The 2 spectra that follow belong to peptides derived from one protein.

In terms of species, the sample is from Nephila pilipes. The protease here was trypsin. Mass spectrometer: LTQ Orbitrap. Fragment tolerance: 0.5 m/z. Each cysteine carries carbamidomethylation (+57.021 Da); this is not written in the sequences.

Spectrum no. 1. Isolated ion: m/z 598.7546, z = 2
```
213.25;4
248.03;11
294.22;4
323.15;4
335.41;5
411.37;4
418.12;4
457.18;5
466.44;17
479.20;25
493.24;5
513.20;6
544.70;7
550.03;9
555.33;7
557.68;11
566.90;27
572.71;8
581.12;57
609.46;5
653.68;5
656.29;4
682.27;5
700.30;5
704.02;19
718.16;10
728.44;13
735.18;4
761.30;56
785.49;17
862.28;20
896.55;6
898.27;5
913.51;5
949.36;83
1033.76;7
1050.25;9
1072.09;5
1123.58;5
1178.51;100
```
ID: SCSTGPQGQM(ox)K (99%)
Peak annotations:
949.36: y9
761.30: y7
479.20: y4
862.28: y8
248.03: b2
718.16: b7
1050.25: b10
555.33: y10²⁺
700.30: b7-H2O
493.24: b5
294.22: y2
418.12: b4-H2O

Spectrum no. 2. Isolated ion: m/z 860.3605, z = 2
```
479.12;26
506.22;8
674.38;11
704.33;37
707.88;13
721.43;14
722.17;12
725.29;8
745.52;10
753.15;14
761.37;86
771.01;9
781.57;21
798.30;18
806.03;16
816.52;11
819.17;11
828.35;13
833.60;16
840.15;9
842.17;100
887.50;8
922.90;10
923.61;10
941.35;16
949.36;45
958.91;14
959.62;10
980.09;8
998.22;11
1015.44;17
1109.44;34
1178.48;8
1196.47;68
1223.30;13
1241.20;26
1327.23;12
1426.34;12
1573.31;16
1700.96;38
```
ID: ASFSMSCSTGPQGQM(ox)K (90%); or ASFSMSCSTGP(ox)QGQMK (5%)
Peak annotations (first sequence):
761.37: y7
1196.47: y11
949.36: y9
704.33: y6
1109.44: y10
479.12: y4
1241.20: b12
781.57: y14²⁺
941.35: b9-H2O
1573.31: b15
753.15: b7-H2O
1223.30: b12-H2O
707.88: y13²⁺
1426.34: b14
1327.23: y12
998.22: b10-H2O
771.01: b7
840.15: b8-H2O
1178.48: y11-H2O
506.22: b5-H2O

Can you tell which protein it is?
Uncharacterized protein (NCL1_55217, A0A8X6NGN0).

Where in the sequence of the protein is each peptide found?
ASFSMSCSTGPQGQMK (75-90), SCSTGPQGQMK (80-90).

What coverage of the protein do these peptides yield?
They account for 16 of the protein's 132 residues (12%).